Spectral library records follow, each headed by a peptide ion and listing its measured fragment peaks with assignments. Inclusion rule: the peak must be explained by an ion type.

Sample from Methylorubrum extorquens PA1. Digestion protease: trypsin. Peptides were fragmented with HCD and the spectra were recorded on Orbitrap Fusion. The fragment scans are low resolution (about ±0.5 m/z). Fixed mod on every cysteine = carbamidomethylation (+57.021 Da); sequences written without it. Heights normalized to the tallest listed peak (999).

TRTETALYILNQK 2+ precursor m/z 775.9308
147.1	194	y1
240.2	134	b2-H2O
258.1	356	b2
275.1	216	y2
341.2	148	b3-H2O
372.2	176	y3-NH3
389.3	449	y3
470.3	155	b4-H2O
485.3	177	y4-NH3
488.3	236	b4
502.4	328	y4
615.5	218	y5
616.5	103	y5 M+1
660.3	251	b6
773.7	251	b7
778.2	215	y6
891.5	115	y7
918.5	188	b8-H2O
936.5	826	b8
937.5	186	b8 M+1
1021.7	251	a9
1049.6	999	b9
1050.6	185	b9 M+1
1063.7	132	y9
1162.7	661	b10
1163.7	235	b10 M+1
1276.7	440	b11
1277.8	213	b11 M+1
1404.8	176	b12
Est. probability: 0.99

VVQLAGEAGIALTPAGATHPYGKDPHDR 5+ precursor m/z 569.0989
171.0	113	a2
175.1	101	y1
199.2	75	b2
262.6	127	y4++
327.2	68	b3
511.3	50	b5
524.2	241	y4
540.7	999	y15+++
606.0	80	y17-H2O+++
639.4	49	y5
725.9	238	y13++
761.6	219	y14++
768.5	42	b8
810.2	190	y15++
825.6	151	b9
826.7	72	b9 M+1
1084.6	87	y9
1085.6	70	y9 M+1
Est. probability: 0.99

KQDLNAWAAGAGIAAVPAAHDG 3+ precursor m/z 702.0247
129.1	221	b2++
159.1	243	W immonium
284.3	170	y6++
328.2	413	y3
372.2	83	b3
399.2	109	y4
528.5	167	b10++
555.0	130	b11-H2O++
567.2	999	y6
568.2	261	y6 M+1
592.5	246	b12++
625.1	174	y15++
649.2	126	b13++
666.4	308	y7
670.4	165	b6
671.3	84	b6 M+1
696.3	284	precursor-H2O+++
737.5	224	y8
738.4	83	y8 M+1
808.5	349	y9
809.5	91	y9 M+1
810.5	127	y18++
921.6	83	y10
927.5	112	b8
1106.5	97	y13
1183.6	329	b12
Est. probability: 0.99

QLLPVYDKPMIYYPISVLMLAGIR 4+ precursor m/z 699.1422
136.1	743	Y immonium
175.2	147	y1
242.1	185	b2
345.3	636	y3
355.1	981	b3
356.1	274	b3 M+1
416.3	522	y4
529.4	710	y5
551.3	287	b5
660.5	999	y6
661.5	388	y6 M+1
731.5	184	b12++
773.5	845	y7
813.1	387	b13++
959.7	411	y9
960.6	206	y9 M+1
Est. probability: 0.98

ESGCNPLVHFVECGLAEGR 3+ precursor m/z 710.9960
120.2	87	F immonium
175.1	60	y1
189.1	109	a2
199.1	109	b2-H2O
217.1	70	b2
232.2	198	y2
361.2	137	y3
432.2	257	y4
531.2	111	b5-NH3
602.4	303	y6
603.3	132	y6 M+1
637.8	261	y11++
687.2	87	y12++
744.1	158	y13++
762.4	235	y7
763.3	122	y7 M+1
792.8	999	y14++
849.4	127	y15++
891.4	336	y8
892.5	157	y8 M+1
990.6	240	y9
991.6	80	y9 M+1
1137.5	178	y10
1222.6	59	b11-H2O
1274.6	165	y11
1275.7	96	y11 M+1
Est. probability: 0.99